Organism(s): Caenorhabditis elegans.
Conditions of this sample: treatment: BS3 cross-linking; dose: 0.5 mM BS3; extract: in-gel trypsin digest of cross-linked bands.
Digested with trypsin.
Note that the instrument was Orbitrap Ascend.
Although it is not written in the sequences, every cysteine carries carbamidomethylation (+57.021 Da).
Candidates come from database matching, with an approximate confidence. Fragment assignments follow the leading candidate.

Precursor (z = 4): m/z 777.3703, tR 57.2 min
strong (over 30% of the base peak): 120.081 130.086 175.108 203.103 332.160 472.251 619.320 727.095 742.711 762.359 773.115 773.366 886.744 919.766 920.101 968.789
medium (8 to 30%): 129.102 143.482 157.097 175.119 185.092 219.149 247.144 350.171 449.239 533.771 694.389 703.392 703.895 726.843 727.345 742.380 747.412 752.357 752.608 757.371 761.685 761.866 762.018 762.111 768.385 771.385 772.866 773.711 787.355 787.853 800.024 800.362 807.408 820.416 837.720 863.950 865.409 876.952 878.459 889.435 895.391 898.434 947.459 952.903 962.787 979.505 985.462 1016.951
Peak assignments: 920.101 -> y24^3 13C | 886.744 -> y23^3 | 968.789 -> y25^3 | 120.081 -> F immonium | 175.108 -> a2 | 332.160 -> b3-18 | 203.103 -> b2 | 919.766 -> y24^3 | 727.095 -> y25^4 13C | 472.251 -> y4 | 619.320 -> y5 | 773.366 -> prec-17^4 13C | 773.115 -> prec-17^4 | 762.359 -> y20^3 13C2 | 727.345 -> y25^4 13C2 | 837.720 -> y22^3 | 219.149 -> FV-28 internal | 952.903 -> y17^2 | 726.843 -> y25^4 | 787.853 -> y14^2 13C | 800.362 -> y21^3 13C | 762.018 -> y20^3 13C | 747.412 -> y6 | 533.771 -> y9^2 | 175.119 -> y1 | 878.459 -> y7 | 185.092 -> b2-18 | 350.171 -> b3 | 247.144 -> FV internal | 787.355 -> y14^2 | 1016.951 -> y18^2 | 979.505 -> y8 | 895.391 -> y16^2 | 449.239 -> b4 | 761.685 -> y20^3 | 772.866 -> prec-18^4 | 800.024 -> y21^3
Likeliest peptide: TTFVFLDHLKDTDTSGM(ox)DSTMKFPAER (0.99)
PTMs: oxidation on M17
Elemental formula: C135H208N34O46S2
Bond coverage: 17 of 26
Neutral mass: 3105.452 Da